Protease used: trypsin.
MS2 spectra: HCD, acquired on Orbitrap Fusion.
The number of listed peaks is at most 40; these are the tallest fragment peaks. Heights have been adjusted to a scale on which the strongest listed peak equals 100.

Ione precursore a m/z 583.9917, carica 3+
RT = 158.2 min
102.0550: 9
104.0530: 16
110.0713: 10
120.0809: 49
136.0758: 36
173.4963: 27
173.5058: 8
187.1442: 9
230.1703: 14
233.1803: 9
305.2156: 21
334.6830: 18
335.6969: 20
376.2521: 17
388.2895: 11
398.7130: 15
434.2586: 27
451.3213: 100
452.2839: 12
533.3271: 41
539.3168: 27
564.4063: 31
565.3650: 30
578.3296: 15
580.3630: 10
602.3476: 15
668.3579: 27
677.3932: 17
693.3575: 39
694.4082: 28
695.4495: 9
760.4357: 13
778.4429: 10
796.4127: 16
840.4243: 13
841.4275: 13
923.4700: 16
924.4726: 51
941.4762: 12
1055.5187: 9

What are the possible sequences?
(tmtpro)-AYEQAGMMLK(tmtpro)
Confidence: 0.99

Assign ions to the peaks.
451.3213 (y1), 564.4063 (y2), 695.4495 (y3), 376.2521 (b1), 539.3168 (b2), 668.3579 (b3), 796.4127 (b4), 924.4726 (b6), 1055.5187 (b7), 102.0550 (imm(E)), 104.0530 (imm(M)), 136.0758 (imm(Y)), 305.2156 (cleaved tag)
Probably co-isolated: (tmtpro)-EVC(cam)FTIENK(tmtpro) (3+, m/z 583.32): 533.3271 (b2), 565.3650 (y2), 693.3575 (b3), 694.4082 (y3), 840.4243 (b4), 941.4762 (b5)